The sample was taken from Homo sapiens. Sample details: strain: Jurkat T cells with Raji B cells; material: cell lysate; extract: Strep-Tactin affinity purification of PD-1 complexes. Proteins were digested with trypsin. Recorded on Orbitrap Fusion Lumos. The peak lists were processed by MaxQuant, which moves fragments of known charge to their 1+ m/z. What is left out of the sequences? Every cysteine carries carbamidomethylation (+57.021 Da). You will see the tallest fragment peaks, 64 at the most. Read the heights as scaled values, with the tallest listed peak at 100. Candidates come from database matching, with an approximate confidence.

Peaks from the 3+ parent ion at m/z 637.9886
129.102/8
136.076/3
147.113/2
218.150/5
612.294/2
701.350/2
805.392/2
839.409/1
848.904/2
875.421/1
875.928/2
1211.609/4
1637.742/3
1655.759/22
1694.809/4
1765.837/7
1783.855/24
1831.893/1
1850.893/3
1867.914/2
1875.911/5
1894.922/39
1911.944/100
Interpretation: KKVDDDLGTIESLEEAK with a sodium ion in place of a proton (+21.982 Da); the site is not settled 0.40
Ions assigned:
ion	m/z
parent	1911.944
y16	1783.855
y15	1655.759
b2++	129.102
b16	1765.837
y2	218.150
y11	1211.609
b15	1694.809
y15-H2O	1637.742
y1	147.113
b6	701.350